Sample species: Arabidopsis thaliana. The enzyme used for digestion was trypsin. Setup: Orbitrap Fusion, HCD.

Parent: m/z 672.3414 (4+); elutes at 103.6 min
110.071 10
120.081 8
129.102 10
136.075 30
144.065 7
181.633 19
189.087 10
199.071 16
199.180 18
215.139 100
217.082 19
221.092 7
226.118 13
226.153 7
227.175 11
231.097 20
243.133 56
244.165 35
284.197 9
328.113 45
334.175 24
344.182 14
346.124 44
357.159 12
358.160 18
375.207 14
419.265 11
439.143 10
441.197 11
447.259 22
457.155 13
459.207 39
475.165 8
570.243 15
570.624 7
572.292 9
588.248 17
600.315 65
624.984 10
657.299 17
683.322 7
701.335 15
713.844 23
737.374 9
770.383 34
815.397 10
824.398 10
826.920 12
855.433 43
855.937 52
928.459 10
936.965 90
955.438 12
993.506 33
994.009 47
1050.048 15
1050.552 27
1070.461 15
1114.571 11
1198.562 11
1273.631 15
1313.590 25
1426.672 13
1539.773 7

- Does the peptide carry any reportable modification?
  Modifications to report: none.

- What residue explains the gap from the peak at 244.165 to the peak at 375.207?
  Gap: 131.042 | Match: methionine (M) | Residue mass: 131.040

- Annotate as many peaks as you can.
  y2 at 244.165 | y3 at 375.207 | y5 at 600.315 | y6 at 737.374 | y7 at 824.398 | y8 at 955.438 | y9 at 1070.461 | y10 at 1198.562 | y11 at 1313.590 | y11(2+) at 657.299 | y12 at 1426.672 | y12(2+) at 713.844 | y13 at 1539.773 | y13(2+) at 770.383 | y14(2+) at 826.920 | y15(2+) at 855.433 | y15(3+) at 570.624 | y16(2+) at 936.965 | y16(3+) at 624.984 | y17(2+) at 993.506 | y18(2+) at 1050.048 | y19(2+) at 1114.571 | y21(3+) at 815.397 | b2 at 243.133 | b3 at 358.160 | b4 at 459.207 | b5 at 588.248 | b6 at 701.335 | y1-18 at 129.102 | y2-18 at 226.153 | y16-17(2+) at 928.459 | b4-18 at 441.197 | b5-18 at 570.243 | b6-18 at 683.322 | a2 at 215.139 | int(DT-28) at 189.087 | int(DT-18) at 199.071 | int(LI-28) at 199.180 | int(DT) at 217.082 | int(YG) at 221.092 | int(PQ) at 226.118 | int(LI) at 227.175 | int(TE) at 231.097 | int(GIL) at 284.197 | int(EDT-18) at 328.113 | int(IYG) at 334.175 | int(TEL) at 344.182 | int(EDT) at 346.124 | int(PQM) at 357.159 | int(LIYG) at 447.259 | int(EDTE) at 475.165 | immonium H at 110.071 | immonium Y at 136.075 | y15(2+)+i at 855.937 | y17(2+)+i at 994.009 | y18(2+)+i at 1050.552

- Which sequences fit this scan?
  1. LEDTELIYGILIDKDMSHPQMPK, firm

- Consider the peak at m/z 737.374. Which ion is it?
  m/z 737.374 is identified as y6, representing the last 6 residues (HPQMPK), charge 1+.